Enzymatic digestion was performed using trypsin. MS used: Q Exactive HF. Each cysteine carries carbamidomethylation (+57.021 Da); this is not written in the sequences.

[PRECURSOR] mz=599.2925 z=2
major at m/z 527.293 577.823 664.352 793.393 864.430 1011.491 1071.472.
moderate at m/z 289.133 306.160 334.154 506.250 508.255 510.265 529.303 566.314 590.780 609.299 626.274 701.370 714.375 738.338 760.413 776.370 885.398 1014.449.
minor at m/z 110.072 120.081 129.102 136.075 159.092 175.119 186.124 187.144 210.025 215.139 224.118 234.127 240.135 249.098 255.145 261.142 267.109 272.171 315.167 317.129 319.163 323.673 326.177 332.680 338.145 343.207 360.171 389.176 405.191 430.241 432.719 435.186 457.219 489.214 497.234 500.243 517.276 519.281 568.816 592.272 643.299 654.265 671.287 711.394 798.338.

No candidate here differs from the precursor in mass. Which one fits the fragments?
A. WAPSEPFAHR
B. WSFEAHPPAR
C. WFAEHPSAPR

C (WFAEHPSAPR). b and y ions that find a matching peak: 3 for A, 4 for B and 15 for C.

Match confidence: 99%
Fragment ions:
- 175.119: y_1
- 272.171: y_2
- 343.207: y_3
- 430.241: y_4
- 527.293: y_5
- 664.352: y_6
- 332.680: y_6++
- 793.393: y_7
- 864.430: y_8
- 432.719: y_8++
- 1011.491: y_9
- 506.250: y_9++
- 334.154: b_2
- 405.191: b_3
- 671.287: b_5
- 255.145: y_2-NH3
- 510.265: y_5-NH3
- 323.673: y_6-H2O++
- 776.370: y_7-NH3
- 306.160: a_2
- 643.299: a_5
- 590.780: prec-NH3++
- 249.098: int. EH-H2O
- 267.109: int. EH
- 338.145: int. AEH
- 110.072: immonium H
- 120.081: immonium F
- 159.092: immonium W